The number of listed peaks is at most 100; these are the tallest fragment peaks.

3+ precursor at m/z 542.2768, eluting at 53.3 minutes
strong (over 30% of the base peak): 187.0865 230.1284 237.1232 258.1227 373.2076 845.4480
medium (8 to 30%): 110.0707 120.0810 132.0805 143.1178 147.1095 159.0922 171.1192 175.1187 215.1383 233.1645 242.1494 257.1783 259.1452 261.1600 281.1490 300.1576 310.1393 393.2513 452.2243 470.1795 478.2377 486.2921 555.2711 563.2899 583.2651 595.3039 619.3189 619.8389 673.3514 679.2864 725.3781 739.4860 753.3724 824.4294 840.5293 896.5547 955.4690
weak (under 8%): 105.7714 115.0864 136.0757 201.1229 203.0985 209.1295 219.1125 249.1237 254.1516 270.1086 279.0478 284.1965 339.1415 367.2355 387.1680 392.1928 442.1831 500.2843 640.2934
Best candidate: AWELGLMNSHIPEK
Match confidence: near certain, 99%
Modifications: none | Molecular formula: C73H113N19O21S | Monoisotopic mass: 1623.8079 Da | Precursor mass error: +0.4 ppm | Matched intensity: 29%
Identified fragments:
373.2076  y3
258.1227  b2
230.1284  a2
955.4690  y8
563.2899  y10 2+
824.4294  y7
110.0707  imm(H)
159.0922  imm(W)
478.2377  y8 2+
486.2921  y4
452.2243  internal NSHI
619.8389  y11 2+
470.1795  internal MNSH
300.1576  internal ELG
387.1680  b3
284.1965  internal LGL
339.1415  internal NSH

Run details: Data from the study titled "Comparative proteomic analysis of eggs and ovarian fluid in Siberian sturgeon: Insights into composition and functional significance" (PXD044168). Biological source: Acipenser baerii. Comparative proteomic study of eggs and ovarian fluid collected from the same five hormonally stimulated Siberian sturgeon females in the spawning season. The aim was to characterise the protein composition of both materials and identify differentially abundant proteins and their functions. Proteins were subjected to digestion with trypsin. The instrument in this experiment was Orbitrap Exploris 480.